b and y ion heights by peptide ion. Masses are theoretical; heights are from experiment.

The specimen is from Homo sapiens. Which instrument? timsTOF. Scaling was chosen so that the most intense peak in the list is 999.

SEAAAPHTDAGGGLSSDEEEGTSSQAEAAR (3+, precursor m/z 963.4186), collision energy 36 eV
217.082	980 <b2>
246.156	416 <y2>
359.156	468 <b4>
430.193	378 <b5>
446.236	429 <y4>
553.757	999 <y11(2+)>
561.744	659 <b13(2+)>
645.331	749 <y6>
661.802	544 <b15(2+)>
705.318	378 <b16(2+)>
732.363	391 <y7>
819.396	301 <y8>
827.353	340 <b18(2+)>
891.874	557 <b19(2+)>
920.443	295 <y9>
951.417	346 <b10>
956.396	218 <b20(2+)>
977.465	199 <y10>
1035.430	365 <b22(2+)>
1062.452	845 <y22(2+)>
1106.507	410 <y11>
1112.975	384 <y23(2+)>
1122.481	256 <b13>
1222.010	333 <b26(2+)>
1235.550	128 <y12>
1235.565	58 <b14>
1286.531	403 <b27(2+)>

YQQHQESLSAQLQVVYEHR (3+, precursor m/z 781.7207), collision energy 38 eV
407.678	933 <b6(2+)>
441.220	394 <y3>
465.743	539 <y7(2+)>
507.736	853 <b8(2+)>
551.252	999 <b9(2+)>
557.247	635 <b4>
586.315	467 <y9(2+)>
586.770	474 <b10(2+)>
604.284	481 <y4>
650.799	561 <b11(2+)>
685.305	270 <b5>
703.352	481 <y5>
707.341	467 <b12(2+)>
771.371	379 <b13(2+)>
802.421	904 <y6>
814.348	350 <b6>
901.380	532 <b7>
930.479	445 <y7>
962.487	707 <y16(2+)>
1014.464	539 <b8>
1043.563	66 <y8>
1101.496	175 <b9>
1171.622	292 <y9>
1172.533	445 <b10>
1329.691	241 <y11>

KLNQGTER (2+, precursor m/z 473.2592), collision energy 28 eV
462.231	379 <y4>
484.288	220 <b4>
590.289	999 <y5>
642.357	466 <b6>
704.332	440 <y6>
771.400	123 <b7>
817.416	569 <y7>

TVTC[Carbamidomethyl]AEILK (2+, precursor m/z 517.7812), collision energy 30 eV
502.324	714 <y4>
573.361	326 <y5>
662.281	523 <b6>
733.391	353 <y6>
834.439	333 <y7>
933.507	999 <y8>

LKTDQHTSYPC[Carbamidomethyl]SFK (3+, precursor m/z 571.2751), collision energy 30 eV
319.652	299 <y5(2+)>
381.213	268 <y3>
458.261	295 <b4>
541.244	234 <y4>
638.297	287 <y5>
723.378	245 <b6>
735.820	999 <y12(2+)>
799.867	188 <y13(2+)>
801.360	191 <y6>
888.392	276 <y7>
911.458	253 <b8>
989.440	291 <y8>

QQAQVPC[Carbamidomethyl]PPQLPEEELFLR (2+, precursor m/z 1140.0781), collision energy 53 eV
328.162	689 <b3>
456.220	333 <b4>
555.289	999 <b5>
1032.536	551 <y8>
1145.620	850 <y9>
1247.620	539 <b11>
1370.731	103 <y11>
1627.815	539 <y13>

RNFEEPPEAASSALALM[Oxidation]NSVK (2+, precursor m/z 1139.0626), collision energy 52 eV
333.213	660 <y3>
547.262	110 <b4>
594.292	804 <y5>
773.358	999 <b6>
962.534	584 <y9>
1070.490	559 <b9>
1315.591	398 <b12>
1386.628	847 <b13>

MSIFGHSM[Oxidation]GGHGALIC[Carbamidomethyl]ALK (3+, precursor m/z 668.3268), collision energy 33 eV
260.197	368 <y2>
332.164	429 <b3>
479.232	105 <b4>
491.779	155 <y9(2+)>
548.800	386 <y11(2+)>
604.349	170 <y5>
665.834	278 <y13(2+)>
673.313	422 <b6>
700.316	191 <b14(2+)>
734.363	368 <y14(2+)>
756.858	602 <b15(2+)>
762.874	999 <y15(2+)>
788.470	299 <y7>
836.408	263 <y16(2+)>
836.873	188 <b16(2+)>
845.491	224 <y8>
872.392	32 <b17(2+)>
892.950	227 <y17(2+)>
936.466	613 <y18(2+)>
982.550	274 <y9>

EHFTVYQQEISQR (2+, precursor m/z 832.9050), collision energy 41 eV
390.210	703 <y3>
414.177	777 <b3>
515.225	542 <b4>
614.293	444 <b5>
760.395	530 <y6>
888.453	752 <y7>
1051.517	259 <y8>
1150.585	407 <y9>
1162.516	444 <b9>
1398.701	999 <y11>

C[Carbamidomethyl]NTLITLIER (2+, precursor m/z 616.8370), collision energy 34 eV
275.081	207 <b2>
304.162	258 <y2>
376.129	365 <b3>
417.246	177 <y3>
489.213	118 <b4>
530.330	368 <y4>
602.297	244 <b5>
631.377	999 <y5>
703.344	54 <b6>
744.461	416 <y6>
857.545	269 <y7>
929.512	105 <b8>
958.593	446 <y8>
1072.636	24 <y9>

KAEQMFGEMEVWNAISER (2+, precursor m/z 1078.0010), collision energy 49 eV
391.194	912 <y3>
457.241	611 <b4>
504.278	999 <y4>
575.315	572 <y5>
689.358	204 <y6>
735.349	630 <b6>
875.437	407 <y7>
921.413	417 <b8>
974.505	369 <y8>
1052.454	514 <b9>
1363.631	252 <y11>

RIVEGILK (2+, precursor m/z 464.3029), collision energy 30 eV
260.197	359 <y2>
369.261	376 <b3>
430.302	421 <y4>
498.303	380 <b4>
555.325	900 <b5>
658.413	45 <y6>
668.409	999 <b6>
771.497	347 <y7>
781.493	388 <b7>

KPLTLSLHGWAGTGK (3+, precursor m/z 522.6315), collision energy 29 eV
362.203	999 <y4>
407.204	435 <y8(2+)>
433.241	539 <y5>
445.777	398 <b8(2+)>
463.746	570 <y9(2+)>
474.287	650 <b9(2+)>
553.371	736 <b5>
563.804	668 <y11(2+)>
567.327	435 <b10(2+)>
614.328	386 <y12(2+)>
619.320	558 <y6>
631.356	515 <b12(2+)>
640.403	159 <b6>
676.341	221 <y7>
710.391	502 <b14(2+)>
719.396	582 <y14(2+)>
753.487	435 <b7>
813.400	417 <y8>
926.484	123 <y9>
947.567	355 <b9>
1013.516	600 <y10>

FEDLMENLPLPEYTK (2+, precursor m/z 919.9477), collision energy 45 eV
277.118	564 <b2>
392.145	663 <b3>
505.229	663 <b4>
636.270	781 <b5>
637.319	752 <y5>
750.403	455 <y6>
765.312	999 <b6>
847.456	712 <y7>
879.355	514 <b7>
960.540	109 <y8>
992.439	237 <b8>
1074.583	544 <y9>
1202.576	781 <b10>
1203.626	336 <y10>